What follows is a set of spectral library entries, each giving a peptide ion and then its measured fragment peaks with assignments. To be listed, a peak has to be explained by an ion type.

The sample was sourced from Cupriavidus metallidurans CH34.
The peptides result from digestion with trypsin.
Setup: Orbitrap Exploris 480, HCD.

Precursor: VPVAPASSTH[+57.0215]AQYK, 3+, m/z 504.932
<pre>
159.077 / 0.05 "AS internal"
169.097 / 0.34 "AP internal"
169.133 / 1.00 "a2"
171.112 / 0.05 "VA internal"
197.128 / 0.78 "b2"
240.134 / 0.06 "APA internal"
256.128 / 0.07 "PAS internal"
268.165 / 0.27 "PVA internal"
296.197 / 0.05 "b3"
310.173 / 0.13 "y2"
471.909 / 0.09 "y13^3"
489.733 / 0.13 "y8^2"
509.274 / 0.10 "y4"
525.252 / 0.12 "y9^2"
564.776 / 0.09 "y10-H2O^2"
573.780 / 0.83 "y10^2"
609.299 / 0.40 "y11^2"
638.290 / 0.07 "PASSTH[+57.0215] internal"
703.357 / 0.11 "y5"
804.397 / 0.07 "y6"
891.437 / 0.12 "y7"
978.463 / 0.27 "y8"
1049.498 / 0.28 "y9"
1146.550 / 0.17 "y10"
1217.578 / 0.04 "y11"
</pre>
Posterior probability: 90%